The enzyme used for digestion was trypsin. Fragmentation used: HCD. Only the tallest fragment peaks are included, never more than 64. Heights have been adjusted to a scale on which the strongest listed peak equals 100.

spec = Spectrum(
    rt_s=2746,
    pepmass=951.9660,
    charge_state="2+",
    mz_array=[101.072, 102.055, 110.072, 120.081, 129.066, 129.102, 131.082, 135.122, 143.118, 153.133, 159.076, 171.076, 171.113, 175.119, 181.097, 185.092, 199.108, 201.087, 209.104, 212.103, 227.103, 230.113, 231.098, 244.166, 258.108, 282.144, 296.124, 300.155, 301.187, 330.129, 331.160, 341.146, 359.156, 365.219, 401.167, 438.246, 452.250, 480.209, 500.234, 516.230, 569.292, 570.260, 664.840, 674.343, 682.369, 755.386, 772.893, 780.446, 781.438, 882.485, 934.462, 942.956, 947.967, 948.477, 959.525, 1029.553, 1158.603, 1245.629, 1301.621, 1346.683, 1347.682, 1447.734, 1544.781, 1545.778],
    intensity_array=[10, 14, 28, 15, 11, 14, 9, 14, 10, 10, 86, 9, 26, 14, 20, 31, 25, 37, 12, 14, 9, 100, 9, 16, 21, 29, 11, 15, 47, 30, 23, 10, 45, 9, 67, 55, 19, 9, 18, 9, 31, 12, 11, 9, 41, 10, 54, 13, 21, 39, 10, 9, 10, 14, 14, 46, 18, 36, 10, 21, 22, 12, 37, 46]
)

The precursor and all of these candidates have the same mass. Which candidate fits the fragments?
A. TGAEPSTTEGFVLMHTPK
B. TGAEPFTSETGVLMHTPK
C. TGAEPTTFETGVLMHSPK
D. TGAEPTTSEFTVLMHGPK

D; TGAEPTTSEFTVLMHGPK.

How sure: 99%
Matched peaks: 244.166 [y2]; 301.187 [y3]; 438.246 [y4]; 569.292 [y5]; 682.369 [y6]; 781.438 [y7]; 882.485 [y8]; 1029.553 [y9]; 1158.603 [y10]; 1245.629 [y11]; 1346.683 [y12]; 1447.734 [y13]; 1544.781 [y14]; 772.893 [y14^2]; 159.076 [b2]; 230.113 [b3]; 359.156 [b4]; 129.102 [y1-H2O]; 664.840 [y12-H2O^2]; 212.103 [b3-H2O]; 341.146 [b4-H2O]; 131.082 [a2]; 331.160 [a4]; 942.956 [prec-H2O^2]; 101.072 [int(GA-CO)]; 129.066 [int(GA)]; 171.113 [int(PT-CO)]; 181.097 [int(PT-H2O)]; 199.108 [int(PT)]; 201.087 [int(AE)]; 227.103 [int(EP)]; 258.108 [int(GAE)]; 282.144 [int(PTT-H2O)]; 300.155 [int(PTT)]; 516.230 [int(PTTSE)]; 102.055 [Imm-E]; 110.072 [Imm-H]; 120.081 [Imm-F]; 1347.682 [y12 M+1]; 1545.778 [y14 M+1]